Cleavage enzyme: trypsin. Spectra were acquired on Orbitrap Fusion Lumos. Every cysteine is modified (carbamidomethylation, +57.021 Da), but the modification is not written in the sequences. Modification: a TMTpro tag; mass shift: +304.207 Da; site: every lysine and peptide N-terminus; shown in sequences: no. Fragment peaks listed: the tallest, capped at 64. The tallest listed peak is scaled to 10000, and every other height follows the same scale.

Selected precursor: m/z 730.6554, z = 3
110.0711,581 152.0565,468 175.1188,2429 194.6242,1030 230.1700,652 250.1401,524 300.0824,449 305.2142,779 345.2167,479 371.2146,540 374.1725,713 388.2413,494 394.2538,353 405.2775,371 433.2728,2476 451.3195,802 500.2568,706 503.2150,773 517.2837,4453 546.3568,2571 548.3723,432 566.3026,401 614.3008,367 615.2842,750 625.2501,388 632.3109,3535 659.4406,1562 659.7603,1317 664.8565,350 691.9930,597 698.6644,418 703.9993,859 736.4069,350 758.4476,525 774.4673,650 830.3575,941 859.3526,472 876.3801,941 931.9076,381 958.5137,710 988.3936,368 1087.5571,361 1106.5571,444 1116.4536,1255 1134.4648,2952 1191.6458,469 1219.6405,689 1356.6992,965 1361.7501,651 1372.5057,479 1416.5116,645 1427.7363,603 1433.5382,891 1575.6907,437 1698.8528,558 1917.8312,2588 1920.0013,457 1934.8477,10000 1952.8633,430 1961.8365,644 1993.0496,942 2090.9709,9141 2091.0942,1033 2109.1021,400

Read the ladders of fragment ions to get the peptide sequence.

The 3+ precursor ion, m/z 730.6554, has neutral mass 2188.944 Da.

The y series goes from the C-terminus, and its starting value is water plus a proton (19.018):
y1 175.1188: +156.1010 = R
y3 388.2413: +213.1225 = a gap consistent with G + R, or N + V
y4 517.2837: +129.0424 = E
y5 632.3109: +115.0272 = D
y7 876.3801: +244.0692 = a gap consistent with D + E, or M(+15.99) + P
y9 1134.4648: +258.0847 = a mass that would fit E + E
Last y -> MH+ (whole peptide): 1055.49 = residues not identified by this step

The b ions, taken from the N-terminus, build up from a proton (1.007):
b1 433.2728: +432.2655 = Q with the terminal +304.21
b2 546.3568: +113.0840 = L/I
b3 659.4406: +113.0838 = L/I
b4 774.4673: +115.0267 = D

From b 774.4673, y 1134.4648 and the neutral mass: 282.03 = residues not identified by this step

Reading, N- to C-terminus: QLLD<gap 282.03><gap 258.0847><gap 244.0692>DE<gap 213.1225>R (unresolved stretches are given as masses). I and L are not distinguished.

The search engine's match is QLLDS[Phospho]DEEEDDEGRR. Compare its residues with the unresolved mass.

282.03: S[Phospho]D, 282.025 by calculation
258.0847: EE, 258.085 by calculation
244.0692: ED, 244.070 by calculation
213.1225: GR, 213.123 by calculation
Whole peptide: calculated 2188.945 Da, measured 2188.944.

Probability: 99%
Fragment matches: 175.1188: y1 +R | 388.2413: y3 +GR | 194.6242: y3^2 | 517.2837: y4 +E | 632.3109: y5 +D | 374.1725: y6^2 +D | 876.3801: y7 +E | 503.2150: y8^2 +E | 1134.4648: y9 +E | 625.2501: y10^2 +D | 433.2728: b1 +Q | 546.3568: b2 +L | 659.4406: b3 +L | 774.4673: b4 +D | 371.2146: y3-NH3 | 500.2568: y4-NH3 | 250.1401: y4-H2O^2 | 614.3008: y5-H2O | 615.2842: y5-NH3 | 859.3526: y7-NH3 | 988.3936: y8-NH3 | 1116.4536: y9-H2O | 659.7603: y11-H3PO4^2 | 1433.5382: y12-H3PO4 | 830.3575: y14-H3PO4^2 | 958.5137: b6-H3PO4 | 1087.5571: b7-H3PO4 | 1575.6907: b11-H3PO4 | 405.2775: a1 | 305.2142: whole tag